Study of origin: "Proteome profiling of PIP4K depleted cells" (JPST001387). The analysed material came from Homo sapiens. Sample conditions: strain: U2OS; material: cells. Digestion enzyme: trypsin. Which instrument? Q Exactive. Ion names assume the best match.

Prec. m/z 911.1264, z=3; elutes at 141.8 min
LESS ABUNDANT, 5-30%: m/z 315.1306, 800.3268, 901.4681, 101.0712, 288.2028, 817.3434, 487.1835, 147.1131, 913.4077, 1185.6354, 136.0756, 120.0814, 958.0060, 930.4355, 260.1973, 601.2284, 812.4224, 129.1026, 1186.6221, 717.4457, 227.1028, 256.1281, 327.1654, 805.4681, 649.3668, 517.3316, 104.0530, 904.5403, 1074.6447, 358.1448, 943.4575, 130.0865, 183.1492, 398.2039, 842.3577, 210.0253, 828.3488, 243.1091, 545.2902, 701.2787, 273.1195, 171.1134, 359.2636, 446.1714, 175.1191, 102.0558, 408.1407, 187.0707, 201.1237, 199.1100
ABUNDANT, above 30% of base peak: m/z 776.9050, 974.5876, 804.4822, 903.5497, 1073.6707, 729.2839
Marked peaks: 101.0712 = immonium Q, 102.0558 = immonium E, 104.0530 = immonium M, 129.1026 = y1-H2O, 130.0865 = y1-NH3, 147.1131 = y1, 171.1134 = int(AV), 187.0707 = b2, 201.1237 = int(SL), 227.1028 = int(PE), 243.1091 = int(NQ), 260.1973 = y2, 273.1195 = int(NSA), 315.1306 = b3, 358.1448 = int(PEM), 359.2636 = y3, 446.1714 = b4, 487.1835 = int(PEME), 517.3316 = y5, 601.2284 = int(PEMEN), 649.3668 = y13-H2O^2, 717.4457 = y7, 729.2839 = int(PEMENQ), 800.3268 = b8-NH3, 804.4822 = y8, 817.3434 = b8, 901.4681 = y17^2, 903.5497 = y9, 913.4077 = b9-NH3, 930.4355 = b9, 958.0060 = y18^2, 974.5876 = y10, 1073.6707 = y11
Peptide: GEQMNSAVLPEMENQVAVSSLSAVIK
Reliability: 99%
Mods: none; Chemical formula: C115H195N31O41S2; Calculated monoisotopic mass: 2730.3568 Da; Precursor error: +0.2 ppm; Bond coverage: 14 of 25; Taxon: Homo sapiens